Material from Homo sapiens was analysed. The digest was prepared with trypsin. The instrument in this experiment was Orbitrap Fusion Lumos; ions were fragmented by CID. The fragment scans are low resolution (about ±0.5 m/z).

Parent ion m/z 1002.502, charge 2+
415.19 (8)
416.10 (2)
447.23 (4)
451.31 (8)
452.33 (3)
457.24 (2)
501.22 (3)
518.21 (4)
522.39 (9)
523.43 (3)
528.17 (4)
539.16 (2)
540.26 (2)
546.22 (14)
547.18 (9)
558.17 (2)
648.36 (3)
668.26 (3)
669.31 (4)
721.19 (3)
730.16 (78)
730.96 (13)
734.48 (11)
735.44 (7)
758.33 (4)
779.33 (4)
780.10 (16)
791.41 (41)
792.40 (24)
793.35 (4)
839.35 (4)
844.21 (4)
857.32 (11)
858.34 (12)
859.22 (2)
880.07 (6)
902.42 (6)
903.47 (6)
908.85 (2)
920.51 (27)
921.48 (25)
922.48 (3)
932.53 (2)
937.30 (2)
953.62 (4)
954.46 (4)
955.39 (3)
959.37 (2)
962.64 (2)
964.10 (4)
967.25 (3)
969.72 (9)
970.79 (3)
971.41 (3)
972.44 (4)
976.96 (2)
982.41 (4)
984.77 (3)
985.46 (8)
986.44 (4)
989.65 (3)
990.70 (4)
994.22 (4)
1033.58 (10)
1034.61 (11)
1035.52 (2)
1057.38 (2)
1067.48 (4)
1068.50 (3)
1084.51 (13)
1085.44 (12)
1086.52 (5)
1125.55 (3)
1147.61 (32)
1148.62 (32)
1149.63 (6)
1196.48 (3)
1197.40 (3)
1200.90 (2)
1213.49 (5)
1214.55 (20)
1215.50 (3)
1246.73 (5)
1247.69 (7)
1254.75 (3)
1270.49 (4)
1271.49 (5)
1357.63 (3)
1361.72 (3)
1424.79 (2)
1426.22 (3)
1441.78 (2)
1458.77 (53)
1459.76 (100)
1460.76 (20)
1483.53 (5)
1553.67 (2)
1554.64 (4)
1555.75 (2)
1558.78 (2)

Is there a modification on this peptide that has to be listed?
Yes, as follows: a TMTpro tag on K16.

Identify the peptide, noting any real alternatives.
MDAEVPDVNIEGPDAK(tmtpro)
Assignment confidence: 0.99
Alternative assignments: none in contention

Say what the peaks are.
447.23,b(4)
451.31,y(1)
452.33,y(1) isotope
518.21,a(5)
522.39,y(2)
523.43,y(2) isotope
528.17,b(5)-H2O
546.22,b(5)
730.16,y(11) 2+
734.48,y(4)
758.33,b(7)
791.41,y(5)
792.40,y(5) isotope
839.35,b(8)-H2O
857.32,b(8)
920.51,y(6)
971.41,b(9)
1033.58,y(7)
1067.48,b(10)-NH3
1068.50,b(10)-NH3 isotope
1084.51,b(10)
1147.61,y(8)
1196.48,b(11)-NH3
1213.49,b(11)
1246.73,y(9)
1270.49,b(12)
1361.72,y(10)
1441.78,y(11)-NH3
1458.77,y(11)
1553.67,b(15)

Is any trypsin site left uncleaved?
Missed sites: 0.